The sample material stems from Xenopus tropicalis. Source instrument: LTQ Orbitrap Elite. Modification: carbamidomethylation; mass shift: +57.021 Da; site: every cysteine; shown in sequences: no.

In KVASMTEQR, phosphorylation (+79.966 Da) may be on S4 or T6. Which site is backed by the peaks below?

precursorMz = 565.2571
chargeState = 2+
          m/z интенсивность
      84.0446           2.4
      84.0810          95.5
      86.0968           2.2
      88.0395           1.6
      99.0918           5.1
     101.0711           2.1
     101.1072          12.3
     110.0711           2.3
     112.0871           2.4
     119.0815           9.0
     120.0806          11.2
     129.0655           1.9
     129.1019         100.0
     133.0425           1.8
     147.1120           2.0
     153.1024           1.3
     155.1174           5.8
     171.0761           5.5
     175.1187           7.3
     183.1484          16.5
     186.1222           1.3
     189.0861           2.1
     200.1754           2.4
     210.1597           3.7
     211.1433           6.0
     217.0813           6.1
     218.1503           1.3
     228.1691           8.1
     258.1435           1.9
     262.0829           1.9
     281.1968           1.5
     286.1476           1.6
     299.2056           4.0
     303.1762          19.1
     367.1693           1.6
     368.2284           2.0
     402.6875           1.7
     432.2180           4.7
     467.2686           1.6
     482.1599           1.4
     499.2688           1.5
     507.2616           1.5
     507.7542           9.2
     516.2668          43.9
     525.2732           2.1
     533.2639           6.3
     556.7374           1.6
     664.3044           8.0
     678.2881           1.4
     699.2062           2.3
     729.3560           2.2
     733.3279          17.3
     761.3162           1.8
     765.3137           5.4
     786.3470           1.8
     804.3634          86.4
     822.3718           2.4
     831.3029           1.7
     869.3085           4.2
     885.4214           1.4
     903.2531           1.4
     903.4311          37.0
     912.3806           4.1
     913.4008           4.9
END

Site = S4; peptide = KVAS[Phospho]MTEQR. The signal assigned to y4 at 533.2639 and y5 at 664.3044 is compatible with S4 and not with T6.

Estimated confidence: near certain, 99%
Peaks accounted for:
84.0810  imm(K-NH3)
804.3634  y7-H3PO4
516.2668  precursor-H3PO4++
903.4311  y8-H3PO4
303.1762  y2
733.3279  y6-H3PO4
101.1072  a1
228.1691  b2
664.3044  y5
175.1187  y1
533.2639  y4
211.1433  b2-NH3
432.2180  y3
299.2056  b3
210.1597  b2-H2O
200.1754  a2
84.0446  imm(E-H2O)
112.0871  imm(R-NH3)
729.3560  b7-H3PO4
101.0711  imm(Q)
368.2284  b4-H3PO4
831.3029  y6
402.6875  y7-H3PO4++
367.1693  y6-H3PO4++
556.7374  precursor-NH3++
286.1476  y2-NH3
499.2688  b5-H3PO4
281.1968  b3-H2O